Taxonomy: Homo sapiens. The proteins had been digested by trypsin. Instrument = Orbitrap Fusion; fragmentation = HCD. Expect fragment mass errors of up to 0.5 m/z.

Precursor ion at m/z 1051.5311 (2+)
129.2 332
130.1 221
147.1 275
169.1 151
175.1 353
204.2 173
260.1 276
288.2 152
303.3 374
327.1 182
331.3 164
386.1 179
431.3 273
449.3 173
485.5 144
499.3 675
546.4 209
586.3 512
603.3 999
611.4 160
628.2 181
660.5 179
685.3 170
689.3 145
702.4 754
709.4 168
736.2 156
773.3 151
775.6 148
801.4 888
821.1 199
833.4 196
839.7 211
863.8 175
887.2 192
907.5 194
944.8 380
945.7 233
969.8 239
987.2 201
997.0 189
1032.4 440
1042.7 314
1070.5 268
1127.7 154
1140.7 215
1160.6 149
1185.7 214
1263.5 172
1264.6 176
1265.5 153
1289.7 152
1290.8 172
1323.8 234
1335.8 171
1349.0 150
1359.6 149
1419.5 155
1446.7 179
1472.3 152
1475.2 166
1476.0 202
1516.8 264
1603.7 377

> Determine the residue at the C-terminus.
Lysine, written K.

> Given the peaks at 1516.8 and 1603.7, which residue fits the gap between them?
The residue matching the gap of 86.9 is serine (S), residue mass 87.0.

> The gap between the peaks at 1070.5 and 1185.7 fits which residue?
The gap amounts to 115.2; the matching residue is aspartate (D) at residue mass 115.0.

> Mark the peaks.
mz,ion
147.1,y1
260.1,y2
331.3,y3
499.3,y5
586.3,y6
1070.5,y10
1185.7,y11
628.2,b5
1032.4,b9
1160.6,b10
709.4,b12²⁺
1516.8,b13
1603.7,b14
129.2,y1-H2O
611.4,b5-NH3
685.3,y7 or y13-H2O²⁺
1042.7,precursor-H2O²⁺

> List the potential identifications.
TRELQSMADQEQVSPAAIK
Chance of being right: 99%